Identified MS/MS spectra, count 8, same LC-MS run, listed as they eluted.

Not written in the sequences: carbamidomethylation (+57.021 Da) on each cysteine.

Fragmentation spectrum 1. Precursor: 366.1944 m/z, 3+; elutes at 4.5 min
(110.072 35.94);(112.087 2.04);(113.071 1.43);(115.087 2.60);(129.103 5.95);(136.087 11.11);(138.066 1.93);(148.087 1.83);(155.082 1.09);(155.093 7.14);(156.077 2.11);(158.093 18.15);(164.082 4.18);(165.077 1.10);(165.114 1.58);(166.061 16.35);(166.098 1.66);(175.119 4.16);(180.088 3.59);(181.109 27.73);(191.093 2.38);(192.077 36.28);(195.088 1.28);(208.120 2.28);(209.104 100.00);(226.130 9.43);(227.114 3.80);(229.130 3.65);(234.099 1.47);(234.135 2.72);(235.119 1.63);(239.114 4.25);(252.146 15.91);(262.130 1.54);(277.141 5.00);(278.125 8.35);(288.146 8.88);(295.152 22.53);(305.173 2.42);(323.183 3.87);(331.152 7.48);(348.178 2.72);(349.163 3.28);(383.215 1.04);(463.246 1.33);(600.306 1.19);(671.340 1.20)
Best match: KHLEHNYR (85%) or other (15%)
Elemental formula: C48H73N17O13 | Taxon: Mus musculus
Interpreted peaks:
mz,ion
110.072,imm(H)
112.087,imm(R-NH3)
158.093,y1-NH3
175.119,y1
295.152,y4++
323.183,b5++

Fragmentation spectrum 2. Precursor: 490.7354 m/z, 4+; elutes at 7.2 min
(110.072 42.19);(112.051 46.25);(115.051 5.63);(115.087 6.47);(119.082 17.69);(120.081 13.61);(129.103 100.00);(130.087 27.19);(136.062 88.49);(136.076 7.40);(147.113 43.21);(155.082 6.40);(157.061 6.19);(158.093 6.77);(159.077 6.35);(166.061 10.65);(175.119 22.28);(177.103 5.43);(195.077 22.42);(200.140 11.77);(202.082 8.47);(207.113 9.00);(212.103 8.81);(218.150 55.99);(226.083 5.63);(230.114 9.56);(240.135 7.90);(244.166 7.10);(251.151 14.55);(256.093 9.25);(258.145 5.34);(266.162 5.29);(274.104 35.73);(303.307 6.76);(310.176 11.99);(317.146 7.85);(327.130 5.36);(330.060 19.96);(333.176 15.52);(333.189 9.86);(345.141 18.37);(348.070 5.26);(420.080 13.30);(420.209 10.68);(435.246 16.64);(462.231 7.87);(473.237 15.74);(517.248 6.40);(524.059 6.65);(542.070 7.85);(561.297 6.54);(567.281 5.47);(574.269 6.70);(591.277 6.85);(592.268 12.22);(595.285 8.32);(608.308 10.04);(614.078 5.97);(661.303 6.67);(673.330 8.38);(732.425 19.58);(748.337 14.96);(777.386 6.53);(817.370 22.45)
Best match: TQSNNAENKRPEEETGR (90%)
Elemental formula: C76H126N28O33 | Taxon: Mus musculus
Interpreted peaks:
mz,ion
158.093,y1-NH3
175.119,y1
212.103,b2-H2O
230.114,b2
317.146,b3
333.189,y3
462.231,y4
591.277,y5
608.308,y10++
817.370,y7
Likely interfering peptide: FSSSGGGGGGGR (2+), giving y7 517.248, y8 574.269, y9 661.303, y10 748.337

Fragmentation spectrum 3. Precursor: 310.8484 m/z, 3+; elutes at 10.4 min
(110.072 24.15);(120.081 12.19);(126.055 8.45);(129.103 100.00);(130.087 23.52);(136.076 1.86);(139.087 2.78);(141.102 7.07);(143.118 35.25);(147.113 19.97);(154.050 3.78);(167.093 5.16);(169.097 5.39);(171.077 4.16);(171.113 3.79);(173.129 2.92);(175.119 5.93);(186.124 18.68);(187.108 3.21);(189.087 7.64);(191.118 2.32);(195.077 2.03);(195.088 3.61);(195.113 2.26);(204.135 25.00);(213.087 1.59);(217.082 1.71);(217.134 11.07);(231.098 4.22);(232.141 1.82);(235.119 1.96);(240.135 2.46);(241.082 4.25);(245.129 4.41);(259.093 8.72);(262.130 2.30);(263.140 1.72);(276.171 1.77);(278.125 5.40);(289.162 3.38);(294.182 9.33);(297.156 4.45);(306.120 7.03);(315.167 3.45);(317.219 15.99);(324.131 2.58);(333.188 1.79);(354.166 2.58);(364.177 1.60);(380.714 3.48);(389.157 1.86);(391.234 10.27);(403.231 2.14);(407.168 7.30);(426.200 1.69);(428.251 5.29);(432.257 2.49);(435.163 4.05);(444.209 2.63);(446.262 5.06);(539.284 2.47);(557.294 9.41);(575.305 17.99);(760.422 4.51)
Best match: AVGKEELGK (99%)
Elemental formula: C40H71N11O14 | Taxon: Mus musculus
Interpreted peaks:
mz,ion
129.103,y1-H2O
130.087,y1-NH3
143.118,a2
147.113,y1
171.113,b2
186.124,y2-H2O
187.108,y2-NH3
204.135,y2
297.156,GKE-H2O internal
315.167,GKE internal
317.219,y3
380.714,y7++
428.251,y4-H2O
444.209,GKEE internal
446.262,y4
557.294,y5-H2O
575.305,y5
760.422,y7

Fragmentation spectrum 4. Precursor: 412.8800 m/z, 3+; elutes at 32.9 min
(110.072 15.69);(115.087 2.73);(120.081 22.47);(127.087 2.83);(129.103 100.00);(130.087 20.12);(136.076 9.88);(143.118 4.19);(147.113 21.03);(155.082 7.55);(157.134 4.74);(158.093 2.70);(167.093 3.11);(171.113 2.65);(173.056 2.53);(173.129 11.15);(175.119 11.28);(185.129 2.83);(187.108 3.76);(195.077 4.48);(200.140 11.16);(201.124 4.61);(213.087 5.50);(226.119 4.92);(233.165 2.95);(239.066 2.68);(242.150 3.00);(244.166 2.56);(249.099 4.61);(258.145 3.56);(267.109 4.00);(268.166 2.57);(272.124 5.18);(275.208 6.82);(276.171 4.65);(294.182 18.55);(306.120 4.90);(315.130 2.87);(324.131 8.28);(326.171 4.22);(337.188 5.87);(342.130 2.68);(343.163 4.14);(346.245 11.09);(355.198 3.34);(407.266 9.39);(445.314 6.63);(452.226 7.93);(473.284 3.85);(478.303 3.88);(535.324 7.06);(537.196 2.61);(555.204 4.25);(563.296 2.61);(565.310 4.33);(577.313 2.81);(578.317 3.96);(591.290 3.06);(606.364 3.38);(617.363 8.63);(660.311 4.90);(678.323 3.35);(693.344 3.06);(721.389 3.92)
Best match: NGTDKDAGALFK (99%)
Elemental formula: C53H85N15O19 | Taxon: Mus musculus
Interpreted peaks:
mz,ion
120.081,imm(F)
129.103,y1-H2O
130.087,y1-NH3
147.113,y1
242.150,GAL internal
268.166,y5++
276.171,y2-H2O
294.182,y2
315.130,DAGA internal
407.266,y3
478.303,y4
535.324,y5
606.364,y6
721.389,y7
Likely interfering peptide: IKGEHPGLSIGDVAKK (4+), giving y2 275.208, y3 346.245, y4 445.314, b5 565.310, y6 617.363

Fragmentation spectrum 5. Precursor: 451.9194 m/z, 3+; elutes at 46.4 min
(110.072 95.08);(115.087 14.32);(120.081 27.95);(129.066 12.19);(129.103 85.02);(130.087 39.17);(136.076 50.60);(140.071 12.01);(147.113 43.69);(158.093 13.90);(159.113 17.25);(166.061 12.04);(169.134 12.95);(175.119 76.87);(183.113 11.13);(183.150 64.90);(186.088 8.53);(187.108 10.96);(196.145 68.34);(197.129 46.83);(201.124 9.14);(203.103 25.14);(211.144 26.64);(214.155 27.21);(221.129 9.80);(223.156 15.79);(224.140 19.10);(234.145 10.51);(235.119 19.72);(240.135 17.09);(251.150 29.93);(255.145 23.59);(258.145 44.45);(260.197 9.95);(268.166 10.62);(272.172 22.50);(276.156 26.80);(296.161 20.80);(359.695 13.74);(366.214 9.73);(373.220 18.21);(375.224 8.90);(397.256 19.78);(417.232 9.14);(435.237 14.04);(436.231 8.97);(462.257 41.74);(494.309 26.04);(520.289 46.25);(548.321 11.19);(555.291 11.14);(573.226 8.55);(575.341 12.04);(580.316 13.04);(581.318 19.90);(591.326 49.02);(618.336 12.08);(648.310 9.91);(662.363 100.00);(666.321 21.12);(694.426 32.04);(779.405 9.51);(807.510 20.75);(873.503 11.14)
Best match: TELHGQLISVEK (99%)
Elemental formula: C59H100N16O20 | Taxon: Mus musculus
Interpreted peaks:
mz,ion
110.072,imm(H)
129.103,y1-H2O
130.087,y1-NH3
147.113,y1
203.103,a2
258.145,y2-H2O
276.156,y2
375.224,y3
436.231,LHGQ internal
462.257,y4
575.341,y5
618.336,y11-NH3++
648.310,b6-H2O
666.321,b6
779.405,b7
873.503,y8

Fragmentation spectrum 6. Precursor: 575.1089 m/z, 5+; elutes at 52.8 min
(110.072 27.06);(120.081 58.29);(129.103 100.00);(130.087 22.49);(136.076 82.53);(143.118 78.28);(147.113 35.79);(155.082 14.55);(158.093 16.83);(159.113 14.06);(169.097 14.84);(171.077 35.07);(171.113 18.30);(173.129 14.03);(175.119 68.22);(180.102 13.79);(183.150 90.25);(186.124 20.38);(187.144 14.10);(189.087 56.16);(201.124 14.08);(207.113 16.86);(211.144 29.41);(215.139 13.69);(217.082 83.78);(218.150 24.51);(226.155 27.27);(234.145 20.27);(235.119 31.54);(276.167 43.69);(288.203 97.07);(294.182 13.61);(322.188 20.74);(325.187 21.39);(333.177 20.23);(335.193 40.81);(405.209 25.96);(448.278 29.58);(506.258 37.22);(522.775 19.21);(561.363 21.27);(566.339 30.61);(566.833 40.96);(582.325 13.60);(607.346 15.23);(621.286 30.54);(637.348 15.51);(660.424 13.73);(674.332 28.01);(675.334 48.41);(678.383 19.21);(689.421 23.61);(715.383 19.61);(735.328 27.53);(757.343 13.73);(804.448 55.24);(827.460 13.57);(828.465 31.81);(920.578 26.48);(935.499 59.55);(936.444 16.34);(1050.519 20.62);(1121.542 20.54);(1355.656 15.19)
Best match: AVPLNASKQDGPLPKPHSVSLNDTETR (90%)
Elemental formula: C123H203N37O42 | Taxon: Mus musculus
Interpreted peaks:
mz,ion
110.072,imm(H)
143.118,a2
158.093,y1-NH3
171.113,b2
175.119,y1
276.167,y2
325.187,PLN internal
405.209,y3
506.258,y4
621.286,y5
637.348,b13-H2O++
735.328,y6
1121.542,y10
1355.656,y12

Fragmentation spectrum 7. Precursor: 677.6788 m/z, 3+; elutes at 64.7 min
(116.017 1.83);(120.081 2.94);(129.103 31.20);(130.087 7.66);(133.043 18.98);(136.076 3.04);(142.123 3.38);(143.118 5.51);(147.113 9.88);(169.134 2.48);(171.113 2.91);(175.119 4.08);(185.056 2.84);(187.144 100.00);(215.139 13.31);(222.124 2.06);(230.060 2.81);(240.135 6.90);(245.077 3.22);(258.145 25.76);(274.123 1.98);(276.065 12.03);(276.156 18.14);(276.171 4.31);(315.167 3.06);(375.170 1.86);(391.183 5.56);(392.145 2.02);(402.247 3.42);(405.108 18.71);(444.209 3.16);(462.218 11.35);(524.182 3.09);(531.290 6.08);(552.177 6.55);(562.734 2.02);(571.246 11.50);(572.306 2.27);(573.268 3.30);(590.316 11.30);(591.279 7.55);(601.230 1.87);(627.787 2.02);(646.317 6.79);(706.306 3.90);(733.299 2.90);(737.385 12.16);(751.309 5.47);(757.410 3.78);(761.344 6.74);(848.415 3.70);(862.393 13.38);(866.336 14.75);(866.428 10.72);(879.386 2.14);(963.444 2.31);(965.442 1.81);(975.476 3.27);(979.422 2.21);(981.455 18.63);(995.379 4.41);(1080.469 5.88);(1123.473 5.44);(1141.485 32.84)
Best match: LGIEKTDPTTLTDDEINR (90%)
Elemental formula: C85H143N23O34 | Taxon: Mus musculus
Interpreted peaks:
mz,ion
143.118,a2
171.113,b2
175.119,y1
402.247,y3
531.290,y4
646.317,y5
757.410,b7
761.344,y6
862.393,y7
975.476,y8

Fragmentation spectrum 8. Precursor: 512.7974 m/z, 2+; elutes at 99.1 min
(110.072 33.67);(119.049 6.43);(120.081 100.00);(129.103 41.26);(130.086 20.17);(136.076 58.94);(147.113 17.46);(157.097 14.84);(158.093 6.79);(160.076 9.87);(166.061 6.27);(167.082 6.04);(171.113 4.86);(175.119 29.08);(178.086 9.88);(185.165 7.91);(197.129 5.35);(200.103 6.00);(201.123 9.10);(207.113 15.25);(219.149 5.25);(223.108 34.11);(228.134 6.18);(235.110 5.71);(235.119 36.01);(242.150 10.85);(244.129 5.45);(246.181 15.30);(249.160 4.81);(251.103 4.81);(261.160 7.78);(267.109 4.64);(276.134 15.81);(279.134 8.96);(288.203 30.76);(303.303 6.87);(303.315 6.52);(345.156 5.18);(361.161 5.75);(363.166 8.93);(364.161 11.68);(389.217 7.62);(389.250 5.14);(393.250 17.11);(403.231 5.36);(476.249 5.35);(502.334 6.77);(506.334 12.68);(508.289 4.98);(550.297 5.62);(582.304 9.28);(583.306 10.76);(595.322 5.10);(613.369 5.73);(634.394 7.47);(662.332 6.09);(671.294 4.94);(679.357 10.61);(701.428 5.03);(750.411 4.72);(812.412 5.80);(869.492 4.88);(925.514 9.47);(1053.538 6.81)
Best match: VGSFQLFVK (99%)
Elemental formula: C50H77N11O12 | Taxon: Mus musculus
Interpreted peaks:
mz,ion
120.081,imm(F)
129.103,a2
130.086,y1-NH3
147.113,y1
157.097,b2
244.129,b3
246.181,y2
345.156,SFQ-H2O internal
363.166,SFQ internal
389.217,FQL internal
393.250,y3
476.249,SFQL internal
506.334,y4
634.394,y5
925.514,y8

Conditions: Species: Mus musculus. Sample details: strain: C57BL/6J; material: isolated lung alveolar type 2 cells; genotype: wild type (WT/CreERT). Proteolysis was carried out with trypsin. Data were collected with HCD fragmentation on Q Exactive HF.